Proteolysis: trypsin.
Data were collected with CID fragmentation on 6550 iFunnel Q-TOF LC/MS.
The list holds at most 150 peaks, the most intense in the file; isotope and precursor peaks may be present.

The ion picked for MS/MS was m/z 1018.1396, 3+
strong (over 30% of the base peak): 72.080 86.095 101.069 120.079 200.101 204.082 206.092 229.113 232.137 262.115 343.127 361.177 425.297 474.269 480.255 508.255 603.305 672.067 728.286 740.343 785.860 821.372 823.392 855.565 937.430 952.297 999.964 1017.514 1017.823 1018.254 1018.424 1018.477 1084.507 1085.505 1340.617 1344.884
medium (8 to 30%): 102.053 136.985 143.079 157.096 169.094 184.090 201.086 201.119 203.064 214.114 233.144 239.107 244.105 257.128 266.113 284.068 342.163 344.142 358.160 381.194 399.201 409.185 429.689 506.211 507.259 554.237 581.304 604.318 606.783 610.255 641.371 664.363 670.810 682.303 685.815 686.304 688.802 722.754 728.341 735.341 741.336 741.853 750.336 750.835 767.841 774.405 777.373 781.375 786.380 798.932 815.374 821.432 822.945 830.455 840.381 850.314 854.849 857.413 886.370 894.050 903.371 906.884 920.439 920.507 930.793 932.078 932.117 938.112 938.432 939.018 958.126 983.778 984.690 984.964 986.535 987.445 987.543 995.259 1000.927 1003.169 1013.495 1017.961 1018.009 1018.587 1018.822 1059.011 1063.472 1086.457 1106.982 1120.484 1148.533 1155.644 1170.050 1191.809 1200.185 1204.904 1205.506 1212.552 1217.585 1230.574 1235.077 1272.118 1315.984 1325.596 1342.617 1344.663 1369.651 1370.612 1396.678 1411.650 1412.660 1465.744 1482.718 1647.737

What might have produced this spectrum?
  GFGFVTMSSIDEVEAAAQQFNGYELEGR [99%]

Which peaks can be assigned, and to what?
232.137 = y2, 1084.507 = y9, 823.392 = y7, 361.177 = y3, 72.080 = V immonium, 1085.505 = y9 isotope, 603.305 = y5, 474.269 = y4, 937.430 = y8, 480.255 = a5, 120.079 = F immonium, 101.069 = Q immonium, 86.095 = L/I immonium, 508.255 = b5, 262.115 = b3, 740.343 = b7, 1340.617 = y11, 1212.552 = y10, 102.053 = E immonium, 777.373 = y14^2+, 1411.650 = y12, 741.853 = y13^2+, 1370.612 = b13, 381.194 = a4, 244.105 = b3-H2O, 606.783 = y10^2+, 1412.660 = y12 isotope, 938.432 = y8 isotope, 358.160 = internal-IDE, 1148.533 = y21-NH3^2+, 1482.718 = y13, 344.142 = internal-DEV, 409.185 = b4, 670.810 = y11^2+